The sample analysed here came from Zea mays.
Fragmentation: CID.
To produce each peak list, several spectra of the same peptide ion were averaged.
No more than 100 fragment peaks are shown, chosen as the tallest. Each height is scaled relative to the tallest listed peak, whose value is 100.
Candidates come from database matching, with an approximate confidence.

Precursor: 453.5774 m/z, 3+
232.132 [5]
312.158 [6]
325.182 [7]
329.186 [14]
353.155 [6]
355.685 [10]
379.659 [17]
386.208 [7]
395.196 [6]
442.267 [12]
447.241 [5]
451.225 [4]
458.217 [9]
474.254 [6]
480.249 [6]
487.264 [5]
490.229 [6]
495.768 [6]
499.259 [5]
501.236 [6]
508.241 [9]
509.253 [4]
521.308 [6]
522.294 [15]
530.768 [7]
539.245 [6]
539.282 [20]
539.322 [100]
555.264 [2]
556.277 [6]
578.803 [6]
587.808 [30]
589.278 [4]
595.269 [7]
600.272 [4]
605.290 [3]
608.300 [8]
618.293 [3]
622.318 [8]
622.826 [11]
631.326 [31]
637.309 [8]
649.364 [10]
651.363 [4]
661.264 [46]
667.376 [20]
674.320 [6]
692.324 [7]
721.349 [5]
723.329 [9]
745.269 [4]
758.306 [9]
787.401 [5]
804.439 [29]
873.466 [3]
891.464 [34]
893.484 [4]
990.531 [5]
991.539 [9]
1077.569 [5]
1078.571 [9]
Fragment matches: y3 at 329.19, y4 at 442.27, y5 at 539.32, y6 at 667.38, y7 at 804.44, y8 at 891.46, y9 at 990.53, y9^2 at 495.77, y10 at 1077.57, y10^2 at 539.28, y11^2 at 587.81, y12^2 at 631.33, b6 at 555.26, b7 at 692.32, y3-NH3 at 312.16, y5-NH3 at 522.29, y7-NH3 at 787.40, y8-H2O at 873.47, y9-NH3^2 at 487.26, y10-NH3^2 at 530.77, y11-H2O^2 at 578.80, y12-H2O^2 at 622.32, b7-H2O at 674.32, int. SHQ at 353.16, int. PSVSH at 508.24, int. PSVSH iso1 at 509.25, y12-H2O^2 iso1 at 622.83
Peptide matches:
1) PSPSVSHQPLGPR - very strong
Order not fixed by the main ion series: G11-R13